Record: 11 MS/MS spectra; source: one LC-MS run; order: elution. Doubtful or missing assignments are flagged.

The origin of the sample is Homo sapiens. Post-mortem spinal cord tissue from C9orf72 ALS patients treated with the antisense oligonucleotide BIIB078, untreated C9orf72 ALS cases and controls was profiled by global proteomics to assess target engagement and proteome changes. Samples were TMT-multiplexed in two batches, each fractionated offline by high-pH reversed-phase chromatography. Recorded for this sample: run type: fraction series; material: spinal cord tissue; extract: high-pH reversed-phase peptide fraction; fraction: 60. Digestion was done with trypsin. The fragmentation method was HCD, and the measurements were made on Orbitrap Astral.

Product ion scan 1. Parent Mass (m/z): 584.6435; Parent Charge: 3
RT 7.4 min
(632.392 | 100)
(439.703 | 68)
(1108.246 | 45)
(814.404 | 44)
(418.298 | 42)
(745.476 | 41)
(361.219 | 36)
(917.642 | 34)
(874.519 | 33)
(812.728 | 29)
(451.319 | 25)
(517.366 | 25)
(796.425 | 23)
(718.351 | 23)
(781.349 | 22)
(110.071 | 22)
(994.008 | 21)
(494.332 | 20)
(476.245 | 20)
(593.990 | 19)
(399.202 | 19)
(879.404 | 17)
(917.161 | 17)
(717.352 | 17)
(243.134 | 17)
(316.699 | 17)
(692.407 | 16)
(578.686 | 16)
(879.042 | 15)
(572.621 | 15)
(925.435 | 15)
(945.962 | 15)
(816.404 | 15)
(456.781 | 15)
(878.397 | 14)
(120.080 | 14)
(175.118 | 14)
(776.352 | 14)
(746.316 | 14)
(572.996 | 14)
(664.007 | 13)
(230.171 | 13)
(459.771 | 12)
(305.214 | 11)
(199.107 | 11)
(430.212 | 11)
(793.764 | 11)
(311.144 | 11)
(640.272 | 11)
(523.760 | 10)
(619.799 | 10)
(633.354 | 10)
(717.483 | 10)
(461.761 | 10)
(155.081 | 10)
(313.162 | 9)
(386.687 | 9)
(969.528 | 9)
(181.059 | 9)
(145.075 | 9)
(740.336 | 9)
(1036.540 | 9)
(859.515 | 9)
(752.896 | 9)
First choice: [TMTpro]-LVDLEPGTM[Oxidation]DSVR
Estimated confidence: very likely
Also possible: [TMTpro]-LVDLEP[Oxidation]GTMDSVR, long shot
The site of the modification is ambiguous.
Modifications: a TMTpro tag on the N-terminus and oxidation on M9
Elemental formula: C68[13C]7H127N17[15N]2O26S
Calculated monoisotopic mass: 1750.9096 Da
Precursor mass error: -0.5 ppm
Explained intensity: 40%
Precursor neutral mass: 1750.909 Da
Order taken from the database: G7-M9, S11-V12
What each peak is for the first candidate: y1 = 175.118 | whole tag = 305.214 | y3 = 361.219 | b1 = 418.298 | y8²⁺ = 439.703 | y4 = 476.245 | b2 = 517.366 | b3 = 632.392 | y7-CH4SO = 717.352 | a4 = 717.483 | b4 = 745.476 | y7 = 781.349 | y8-CH4SO = 814.404 | b5 = 874.519 | y8 = 878.397

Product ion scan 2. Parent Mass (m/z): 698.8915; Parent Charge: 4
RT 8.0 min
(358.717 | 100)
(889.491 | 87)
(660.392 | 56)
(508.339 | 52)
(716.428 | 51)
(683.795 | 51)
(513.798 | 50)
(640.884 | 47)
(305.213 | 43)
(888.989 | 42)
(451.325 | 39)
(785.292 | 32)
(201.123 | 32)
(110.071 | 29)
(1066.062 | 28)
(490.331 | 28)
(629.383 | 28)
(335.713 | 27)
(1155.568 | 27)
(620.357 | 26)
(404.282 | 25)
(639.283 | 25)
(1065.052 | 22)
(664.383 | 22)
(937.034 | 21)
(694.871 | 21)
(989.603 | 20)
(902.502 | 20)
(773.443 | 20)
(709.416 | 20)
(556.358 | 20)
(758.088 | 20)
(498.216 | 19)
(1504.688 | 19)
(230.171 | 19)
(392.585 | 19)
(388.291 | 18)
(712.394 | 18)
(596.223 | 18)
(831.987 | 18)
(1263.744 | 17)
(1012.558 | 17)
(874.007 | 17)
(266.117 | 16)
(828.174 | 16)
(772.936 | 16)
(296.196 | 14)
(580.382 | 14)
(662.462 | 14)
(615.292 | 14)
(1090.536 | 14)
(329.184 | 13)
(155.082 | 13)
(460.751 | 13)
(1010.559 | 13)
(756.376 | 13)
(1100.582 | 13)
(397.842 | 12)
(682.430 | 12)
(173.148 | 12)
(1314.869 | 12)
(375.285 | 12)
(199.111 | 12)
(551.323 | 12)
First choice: [TMTpro]-VESDLK[TMTpro]GPEVDIEGPE[Dehydrated]GK[TMTpro]
Estimated confidence: very likely
Modifications: a TMTpro tag on the N-terminus, a TMTpro tag on K6, dehydration on E16 and a TMTpro tag on K18
Elemental formula: C105[13C]21H205N23[15N]6O40
Calculated monoisotopic mass: 2791.5425 Da
Precursor mass error: -2.0 ppm
Explained intensity: 43%
Precursor neutral mass: 2791.537 Da
Order taken from the database: E2-S3, D4-K6, G7-V10, P15-E16
What each peak is: whole tag = 305.213 | y4²⁺ = 358.717 | b1 = 404.282 | y1 = 451.325 | y2-H2O = 490.331 | y2 = 508.339 | b3 = 620.357 | b6²⁺ = 640.884 | b7-H2O²⁺ = 660.392 | b8-NH3²⁺ = 709.416 | y4 = 716.428 | y5 = 773.443 | b10²⁺ = 831.987 | b11²⁺ = 889.491 | y6 = 902.502 | b12-H2O²⁺ = 937.034 | b13²⁺ = 1010.559 | b6-NH3 = 1263.744

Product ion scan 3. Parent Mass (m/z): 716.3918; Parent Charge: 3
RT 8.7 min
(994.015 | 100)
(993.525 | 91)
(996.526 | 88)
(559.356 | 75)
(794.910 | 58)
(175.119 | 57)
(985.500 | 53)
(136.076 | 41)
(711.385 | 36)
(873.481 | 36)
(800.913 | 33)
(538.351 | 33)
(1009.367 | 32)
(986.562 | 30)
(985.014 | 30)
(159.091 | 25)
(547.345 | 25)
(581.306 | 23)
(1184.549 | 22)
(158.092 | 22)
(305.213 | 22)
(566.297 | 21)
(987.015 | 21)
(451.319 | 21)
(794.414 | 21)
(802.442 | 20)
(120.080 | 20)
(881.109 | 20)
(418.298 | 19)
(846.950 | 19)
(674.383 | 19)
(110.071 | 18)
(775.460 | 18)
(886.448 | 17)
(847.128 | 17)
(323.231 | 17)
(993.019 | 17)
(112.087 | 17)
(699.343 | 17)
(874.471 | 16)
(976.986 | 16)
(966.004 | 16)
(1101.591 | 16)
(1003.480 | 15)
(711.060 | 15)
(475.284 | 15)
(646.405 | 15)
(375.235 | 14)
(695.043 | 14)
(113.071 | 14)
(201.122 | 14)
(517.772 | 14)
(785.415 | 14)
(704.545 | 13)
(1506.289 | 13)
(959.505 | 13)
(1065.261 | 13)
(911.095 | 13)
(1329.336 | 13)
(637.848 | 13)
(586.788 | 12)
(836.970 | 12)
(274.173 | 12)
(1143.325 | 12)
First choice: [TMTpro]-LEVERDN[Deamidated]LAQDLATVR
Estimated confidence: very likely
Modifications: a TMTpro tag on the N-terminus and deamidation on N7
Elemental formula: C85[13C]7H156N24[15N]2O32
Calculated monoisotopic mass: 2146.1555 Da
Precursor mass error: -0.9 ppm
Explained intensity: 32%
Precursor neutral mass: 2146.154 Da
Order taken from the database: E4-D6, L12-A13, T14-V15
What each peak is: immonium R-NH3 = 112.087 | y1-NH3 = 158.092 | y1 = 175.119 | whole tag = 305.213 | y3 = 375.235 | b1 = 418.298 | b2 = 547.345 | y5 = 559.356 | b7²⁺ = 581.306 | b8²⁺ = 637.848 | b3 = 646.405 | y6 = 674.383 | y7-NH3 = 785.415 | b11²⁺ = 794.910 | y14²⁺ = 800.913 | y7 = 802.442 | y8 = 873.481 | y9 = 986.562 | y10 = 1101.591

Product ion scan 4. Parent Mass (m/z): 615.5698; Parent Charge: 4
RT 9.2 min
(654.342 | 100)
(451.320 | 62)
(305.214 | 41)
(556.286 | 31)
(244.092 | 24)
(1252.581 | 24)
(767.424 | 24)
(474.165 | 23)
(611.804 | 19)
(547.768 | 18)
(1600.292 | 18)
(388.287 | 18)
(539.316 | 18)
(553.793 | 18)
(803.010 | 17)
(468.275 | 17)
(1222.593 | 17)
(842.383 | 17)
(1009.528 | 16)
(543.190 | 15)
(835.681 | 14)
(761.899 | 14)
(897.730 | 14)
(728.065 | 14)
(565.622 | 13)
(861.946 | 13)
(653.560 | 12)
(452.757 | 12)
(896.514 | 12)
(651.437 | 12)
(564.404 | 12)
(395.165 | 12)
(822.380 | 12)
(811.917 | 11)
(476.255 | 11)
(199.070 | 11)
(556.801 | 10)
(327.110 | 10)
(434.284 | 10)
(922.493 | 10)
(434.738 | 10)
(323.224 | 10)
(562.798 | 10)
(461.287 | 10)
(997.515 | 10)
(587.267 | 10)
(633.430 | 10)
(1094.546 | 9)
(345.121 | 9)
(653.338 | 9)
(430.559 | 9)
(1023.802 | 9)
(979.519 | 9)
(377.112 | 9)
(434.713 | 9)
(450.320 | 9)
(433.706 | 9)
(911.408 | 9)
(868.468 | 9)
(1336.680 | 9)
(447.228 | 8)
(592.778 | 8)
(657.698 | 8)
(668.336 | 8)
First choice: [TMTpro]-YADLTED[Dehydrated]QLPSC[Carbamidomethyl]ESLK[TMTpro]
Estimated confidence: likely
Also possible: [TMTpro]-YADLTE[Dehydrated]DQLPSC[Carbamidomethyl]ESLK[TMTpro], long shot
The site of the modification is ambiguous.
Precursor neutral mass: 2458.250 Da
What each peak is for the first candidate: whole tag = 305.214 | int PSC[Carbamidomethyl]-H2O = 327.110 | int PSC[Carbamidomethyl] = 345.121 | int SC[Carbamidomethyl]E = 377.112 | y1 = 451.320 | b1 = 468.275 | int PSC[Carbamidomethyl]E = 474.165 | b2 = 539.316 | y7-H2O²⁺ = 553.793 | y7²⁺ = 562.798 | y2 = 564.404 | y3-H2O = 633.430 | y3 = 651.437 | b3 = 654.342 | b4 = 767.424 | b5 = 868.468 | y5-H2O = 922.493 | b6 = 997.515 | y6-H2O = 1009.528 | b7 = 1094.546 | b8 = 1222.593

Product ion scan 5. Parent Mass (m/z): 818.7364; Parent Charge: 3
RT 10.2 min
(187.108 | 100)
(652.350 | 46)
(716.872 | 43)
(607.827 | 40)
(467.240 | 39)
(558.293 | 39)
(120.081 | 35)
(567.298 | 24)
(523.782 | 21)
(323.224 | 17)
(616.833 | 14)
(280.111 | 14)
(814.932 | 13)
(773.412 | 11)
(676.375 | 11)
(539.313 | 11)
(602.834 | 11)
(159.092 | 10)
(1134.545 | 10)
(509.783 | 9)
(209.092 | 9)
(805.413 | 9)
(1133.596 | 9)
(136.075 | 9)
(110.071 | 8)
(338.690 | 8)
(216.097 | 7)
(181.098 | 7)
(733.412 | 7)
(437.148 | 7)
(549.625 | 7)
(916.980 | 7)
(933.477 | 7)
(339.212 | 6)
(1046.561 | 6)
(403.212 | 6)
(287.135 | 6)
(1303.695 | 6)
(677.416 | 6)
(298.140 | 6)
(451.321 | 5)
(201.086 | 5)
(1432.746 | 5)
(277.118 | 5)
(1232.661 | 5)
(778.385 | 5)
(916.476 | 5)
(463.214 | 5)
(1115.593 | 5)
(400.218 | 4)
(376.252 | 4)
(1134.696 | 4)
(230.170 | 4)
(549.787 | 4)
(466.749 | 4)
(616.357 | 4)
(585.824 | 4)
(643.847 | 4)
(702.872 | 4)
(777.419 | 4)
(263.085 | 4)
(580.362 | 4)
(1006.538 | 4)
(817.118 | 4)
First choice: [TMTpro]-AYHEQLSVAEITNAC[Carbamidomethyl]FEPA
Estimated confidence: near certain
Modifications: a TMTpro tag on the N-terminus and carbamidomethylation on C15
Elemental formula: C102[13C]7H165N25[15N]2O35S
Calculated monoisotopic mass: 2453.1858 Da
Precursor mass error: +0.7 ppm
Explained intensity: 80%
Precursor neutral mass: 2453.187 Da
Order taken from the database: T12-A14, F16-E17, P18-A19
What each peak is: immonium H = 110.071 | immonium F = 120.081 | immonium Y = 136.075 | y2 = 187.108 | int AE = 201.086 | int TN = 216.097 | int FE = 277.118 | int TNA = 287.135 | y3-H2O = 298.140 | b3²⁺ = 338.690 | b1 = 376.252 | int ITNA = 400.218 | b4²⁺ = 403.212 | int C[Carbamidomethyl]FE = 437.148 | y4 = 463.214 | b5²⁺ = 467.240 | b6²⁺ = 523.782 | b2 = 539.313 | b7-H2O²⁺ = 558.293 | b7²⁺ = 567.298 | b8-H2O²⁺ = 607.827 | b8²⁺ = 616.833 | b9-NH3²⁺ = 643.847 | b9²⁺ = 652.350 | b3 = 676.375 | b10²⁺ = 716.872 | b11²⁺ = 773.412 | a4 = 777.419 | b4 = 805.413 | b12-H2O²⁺ = 814.932 | b14²⁺ = 916.476 | b14²⁺ iso1 = 916.980 | b5 = 933.477 | b6 = 1046.561 | b7-H2O = 1115.593 | b7 = 1133.596 | b17²⁺ = 1134.545 | b8 = 1232.661 | b9 = 1303.695 | b10 = 1432.746

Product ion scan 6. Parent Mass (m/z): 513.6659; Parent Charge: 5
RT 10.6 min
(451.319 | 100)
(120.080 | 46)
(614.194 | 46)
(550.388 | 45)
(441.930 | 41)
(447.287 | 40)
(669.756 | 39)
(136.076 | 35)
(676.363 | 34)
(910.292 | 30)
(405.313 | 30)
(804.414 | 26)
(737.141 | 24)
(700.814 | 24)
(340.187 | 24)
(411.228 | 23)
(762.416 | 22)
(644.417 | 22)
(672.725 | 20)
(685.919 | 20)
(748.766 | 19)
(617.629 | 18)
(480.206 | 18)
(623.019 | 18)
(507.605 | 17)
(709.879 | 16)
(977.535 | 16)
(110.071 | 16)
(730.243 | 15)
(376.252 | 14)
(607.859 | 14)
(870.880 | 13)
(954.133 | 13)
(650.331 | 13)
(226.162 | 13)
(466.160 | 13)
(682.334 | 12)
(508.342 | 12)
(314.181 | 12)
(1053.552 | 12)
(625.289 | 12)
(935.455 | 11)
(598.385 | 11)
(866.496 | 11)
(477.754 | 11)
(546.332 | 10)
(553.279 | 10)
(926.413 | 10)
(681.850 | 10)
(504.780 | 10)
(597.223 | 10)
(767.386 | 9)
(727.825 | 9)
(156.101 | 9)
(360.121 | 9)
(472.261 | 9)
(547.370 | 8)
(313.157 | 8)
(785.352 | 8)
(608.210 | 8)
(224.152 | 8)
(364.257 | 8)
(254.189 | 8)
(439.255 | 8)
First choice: [TMTpro]-AANDAGYFNDEMAPIEVK[TMTpro] picked at isotope +1
Estimated confidence: likely
Precursor neutral mass: 2563.293 Da (M+1 peak)
What each peak is: immonium F = 120.080 | immonium Y = 136.076 | y1²⁺ = 226.162 | int PIE = 340.187 | b1 = 376.252 | int PIEV = 439.255 | b2 = 447.287 | y1 = 451.319 | y7²⁺ = 546.332 | y2 = 550.388 | b4 = 676.363 | b6 = 804.414 | y14-H2O²⁺ = 935.455

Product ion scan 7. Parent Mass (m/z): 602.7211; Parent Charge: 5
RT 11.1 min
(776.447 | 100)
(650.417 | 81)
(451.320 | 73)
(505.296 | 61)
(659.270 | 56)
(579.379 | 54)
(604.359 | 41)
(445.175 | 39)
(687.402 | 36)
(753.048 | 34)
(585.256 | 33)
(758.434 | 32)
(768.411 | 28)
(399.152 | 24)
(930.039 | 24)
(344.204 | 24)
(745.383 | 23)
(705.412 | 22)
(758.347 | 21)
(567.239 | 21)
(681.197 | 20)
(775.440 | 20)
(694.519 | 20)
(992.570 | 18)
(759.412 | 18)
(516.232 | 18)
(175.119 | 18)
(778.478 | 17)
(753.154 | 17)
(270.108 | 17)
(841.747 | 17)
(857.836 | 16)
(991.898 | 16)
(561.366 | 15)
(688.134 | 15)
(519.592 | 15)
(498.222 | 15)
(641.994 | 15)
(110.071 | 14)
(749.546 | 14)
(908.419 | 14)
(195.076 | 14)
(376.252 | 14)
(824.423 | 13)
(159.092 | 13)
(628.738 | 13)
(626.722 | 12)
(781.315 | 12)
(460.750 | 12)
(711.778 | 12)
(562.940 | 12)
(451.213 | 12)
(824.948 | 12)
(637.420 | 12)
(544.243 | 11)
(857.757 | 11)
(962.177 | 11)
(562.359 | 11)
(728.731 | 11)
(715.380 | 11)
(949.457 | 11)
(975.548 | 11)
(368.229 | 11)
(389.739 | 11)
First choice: [TMTpro]-AEVTAPDGEVSLPSMEVDVQAQK[TMTpro] picked at isotope +1
Estimated confidence: near certain
Modifications: a TMTpro tag on the N-terminus and a TMTpro tag on K23
Elemental formula: C117[13C]14H216N28[15N]4O45S
Calculated monoisotopic mass: 3007.5669 Da
Explained intensity: 57%
Precursor neutral mass: 3008.569 Da (M+1 peak)
Order taken from the database: P6-S11, P13-V17, D18-V19
What each peak is: int PDG = 270.108 | b1 = 376.252 | y4²⁺ = 389.739 | int PDGE = 399.152 | int PSME = 445.175 | y1 = 451.320 | int PDGEV = 498.222 | b2 = 505.296 | int PSMEV = 544.243 | y2-H2O = 561.366 | y2-NH3 = 562.359 | y2 = 579.379 | int PDGEVS = 585.256 | b3 = 604.359 | y3 = 650.417 | int PSMEVD = 659.270 | b4-H2O = 687.402 | b4 = 705.412 | b5-H2O = 758.434 | y11²⁺ = 768.411 | b5 = 776.447 | y4 = 778.478 | y12²⁺ = 824.948 | y6-NH3 = 975.548 | y6 = 992.570

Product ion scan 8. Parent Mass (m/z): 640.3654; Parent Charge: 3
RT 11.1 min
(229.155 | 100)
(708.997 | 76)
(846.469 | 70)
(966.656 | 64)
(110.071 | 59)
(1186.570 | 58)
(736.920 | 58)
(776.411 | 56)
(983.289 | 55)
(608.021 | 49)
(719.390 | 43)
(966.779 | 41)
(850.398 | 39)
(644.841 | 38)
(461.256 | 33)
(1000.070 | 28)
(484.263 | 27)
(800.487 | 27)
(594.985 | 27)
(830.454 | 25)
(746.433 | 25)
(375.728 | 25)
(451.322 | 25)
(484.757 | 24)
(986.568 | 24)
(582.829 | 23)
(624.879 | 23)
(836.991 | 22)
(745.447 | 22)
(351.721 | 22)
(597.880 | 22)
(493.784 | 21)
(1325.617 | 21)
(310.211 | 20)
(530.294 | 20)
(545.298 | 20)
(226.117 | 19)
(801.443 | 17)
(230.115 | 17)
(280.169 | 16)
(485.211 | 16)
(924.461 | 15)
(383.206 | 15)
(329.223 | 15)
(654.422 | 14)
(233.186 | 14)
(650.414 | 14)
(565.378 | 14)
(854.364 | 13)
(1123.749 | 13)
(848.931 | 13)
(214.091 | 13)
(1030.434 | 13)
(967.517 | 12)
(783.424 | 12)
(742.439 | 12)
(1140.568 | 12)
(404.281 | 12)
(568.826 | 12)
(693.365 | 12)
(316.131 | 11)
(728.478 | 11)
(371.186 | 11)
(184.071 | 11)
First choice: [TMTpro]-VAPEEHPVLLTEAPL
Estimated confidence: long shot
Precursor neutral mass: 1918.074 Da
What each peak is: immonium H = 110.071 | y2 = 229.155 | b1 = 404.281 | b6²⁺ = 484.263 | b11-H2O²⁺ = 736.920 | b12-H2O²⁺ = 801.443 | b5 = 830.454 | b6 = 967.517

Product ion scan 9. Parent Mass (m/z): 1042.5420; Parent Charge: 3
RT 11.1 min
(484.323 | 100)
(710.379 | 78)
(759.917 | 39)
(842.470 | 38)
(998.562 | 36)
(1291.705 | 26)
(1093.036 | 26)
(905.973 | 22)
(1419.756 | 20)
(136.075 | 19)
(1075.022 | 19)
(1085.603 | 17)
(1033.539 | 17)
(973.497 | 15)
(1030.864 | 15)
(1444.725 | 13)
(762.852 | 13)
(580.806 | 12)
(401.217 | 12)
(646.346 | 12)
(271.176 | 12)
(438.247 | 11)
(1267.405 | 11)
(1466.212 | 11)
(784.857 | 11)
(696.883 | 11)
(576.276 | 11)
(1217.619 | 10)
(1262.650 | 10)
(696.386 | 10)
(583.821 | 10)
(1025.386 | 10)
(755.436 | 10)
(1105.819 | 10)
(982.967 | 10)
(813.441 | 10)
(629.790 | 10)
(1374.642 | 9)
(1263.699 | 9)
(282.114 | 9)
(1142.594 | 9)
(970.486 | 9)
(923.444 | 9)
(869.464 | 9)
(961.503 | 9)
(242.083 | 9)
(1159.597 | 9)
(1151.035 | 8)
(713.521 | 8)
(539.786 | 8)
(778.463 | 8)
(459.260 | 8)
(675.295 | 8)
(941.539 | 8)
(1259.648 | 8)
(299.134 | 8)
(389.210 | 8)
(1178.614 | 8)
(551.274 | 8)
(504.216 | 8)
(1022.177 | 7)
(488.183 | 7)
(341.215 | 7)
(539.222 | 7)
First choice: [TMTpro]-RLEGDMATIQVYEETSGVSVGDPVLR
Estimated confidence: near certain
Modifications: a TMTpro tag on the N-terminus
Elemental formula: C128[13C]7H222N34[15N]2O46S
Calculated monoisotopic mass: 3124.6035 Da
Precursor mass error: +0.2 ppm
Explained intensity: 57%
Precursor neutral mass: 3124.604 Da
Order taken from the database: R1-D5, M6-T8, V20-D22, P23-R26
What each peak is: immonium Y = 136.075 | y2-NH3 = 271.176 | int IQV = 341.215 | b5²⁺ = 438.247 | y4 = 484.323 | b8-H2O²⁺ = 580.806 | b9²⁺ = 646.346 | b10²⁺ = 710.379 | y7 = 755.436 | b11²⁺ = 759.917 | y8 = 842.470 | b13²⁺ = 905.973 | y9 = 941.539 | b14²⁺ = 970.486 | y10 = 998.562 | y11 = 1085.603 | b17²⁺ = 1093.036 | b18²⁺ = 1142.594 | b8 = 1178.614 | a9 = 1263.699 | b9 = 1291.705 | b10 = 1419.756 | y14 = 1444.725

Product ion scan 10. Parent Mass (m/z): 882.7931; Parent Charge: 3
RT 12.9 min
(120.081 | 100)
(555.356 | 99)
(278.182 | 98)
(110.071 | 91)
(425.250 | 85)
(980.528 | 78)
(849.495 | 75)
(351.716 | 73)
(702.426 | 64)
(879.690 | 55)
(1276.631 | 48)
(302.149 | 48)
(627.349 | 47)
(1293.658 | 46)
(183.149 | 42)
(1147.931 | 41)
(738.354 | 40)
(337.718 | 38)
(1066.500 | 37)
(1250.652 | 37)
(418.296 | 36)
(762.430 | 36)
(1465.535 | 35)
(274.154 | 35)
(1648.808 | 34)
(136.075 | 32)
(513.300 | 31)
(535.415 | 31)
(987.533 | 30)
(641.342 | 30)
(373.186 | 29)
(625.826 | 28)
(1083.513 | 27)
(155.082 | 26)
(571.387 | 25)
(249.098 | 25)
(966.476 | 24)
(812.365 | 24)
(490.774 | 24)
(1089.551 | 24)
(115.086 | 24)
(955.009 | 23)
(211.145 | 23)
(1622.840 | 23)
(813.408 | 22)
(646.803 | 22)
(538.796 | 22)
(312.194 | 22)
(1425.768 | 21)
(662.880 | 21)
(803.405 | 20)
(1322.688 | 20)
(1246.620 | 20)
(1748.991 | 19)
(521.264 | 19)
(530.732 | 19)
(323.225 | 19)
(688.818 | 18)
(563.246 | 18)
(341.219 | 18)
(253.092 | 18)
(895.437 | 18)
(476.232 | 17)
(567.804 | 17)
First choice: [TMTpro]-LHFFMPGFAPLTSRGSQ[Deamidated]QYR picked at isotope +1
Estimated confidence: long shot
Also possible: [TMTpro]-LHFFMPGFAPLTSRGSQQ[Deamidated]YR picked at isotope +1, long shot
Precursor neutral mass: 2645.357 Da (M+1 peak)
What each peak is for the first candidate: immonium H = 110.071 | immonium F = 120.081 | immonium Y = 136.075 | int PG = 155.082 | int PL-CO = 183.149 | int PL = 211.145 | b2²⁺ = 278.182 | int PGF = 302.149 | int PLT = 312.194 | b3²⁺ = 351.716 | int PGFA = 373.186 | b1 = 418.296 | b4²⁺ = 425.250 | b5²⁺ = 490.774 | b2 = 555.356 | int HFFM = 563.246 | b7²⁺ = 567.804 | b8²⁺ = 641.342 | b3 = 702.426 | b4 = 849.495 | y7 = 895.437 | b5 = 980.528 | y9-NH3 = 1066.500 | y9 = 1083.513 | y11-NH3 = 1276.631 | y11 = 1293.658 | y15-NH3 = 1648.808

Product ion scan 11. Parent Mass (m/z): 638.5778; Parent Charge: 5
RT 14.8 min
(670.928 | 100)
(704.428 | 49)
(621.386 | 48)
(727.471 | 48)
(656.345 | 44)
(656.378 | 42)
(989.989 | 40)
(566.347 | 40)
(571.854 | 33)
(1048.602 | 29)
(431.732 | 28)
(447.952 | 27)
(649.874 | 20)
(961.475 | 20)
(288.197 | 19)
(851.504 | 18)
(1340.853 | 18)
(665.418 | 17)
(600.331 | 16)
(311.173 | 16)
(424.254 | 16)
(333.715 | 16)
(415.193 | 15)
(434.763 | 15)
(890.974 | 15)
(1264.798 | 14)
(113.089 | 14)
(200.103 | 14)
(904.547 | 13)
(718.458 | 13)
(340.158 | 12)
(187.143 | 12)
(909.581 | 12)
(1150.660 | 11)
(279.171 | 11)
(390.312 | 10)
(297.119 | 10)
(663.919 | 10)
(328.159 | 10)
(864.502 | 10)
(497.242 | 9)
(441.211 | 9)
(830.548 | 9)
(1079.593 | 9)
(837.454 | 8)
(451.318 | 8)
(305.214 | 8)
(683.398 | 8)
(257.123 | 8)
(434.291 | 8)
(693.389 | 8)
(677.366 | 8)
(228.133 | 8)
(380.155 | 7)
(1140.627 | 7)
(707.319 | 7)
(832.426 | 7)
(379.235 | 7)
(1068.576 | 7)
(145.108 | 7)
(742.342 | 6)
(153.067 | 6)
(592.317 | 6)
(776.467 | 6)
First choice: [TMTpro]-K[TMTpro]YLEVVLNTLQQASQAQVDK[TMTpro] picked at isotope +1
Estimated confidence: near certain
Modifications: a TMTpro tag on the N-terminus, a TMTpro tag on K1 and a TMTpro tag on K20
Elemental formula: C124[13C]21H242N30[15N]6O42
Calculated monoisotopic mass: 3186.8434 Da
Explained intensity: 37%
Precursor neutral mass: 3187.853 Da (M+1 peak)
Order taken from the database: K1-E4, N8-Q12, S14-Q15, A16-Q17
What each peak is: whole tag = 305.214 | int QQA = 328.159 | int QQAS = 415.193 | y5-NH3²⁺ = 424.254 | y1-NH3 = 434.291 | y1 = 451.318 | y2 = 566.347 | b4²⁺ = 571.854 | b5²⁺ = 621.386 | y3 = 665.418 | b6²⁺ = 670.928 | b7-H2O²⁺ = 718.458 | b7²⁺ = 727.471 | y5 = 864.502 | y7 = 1079.593 | y8 = 1150.660 | b6 = 1340.853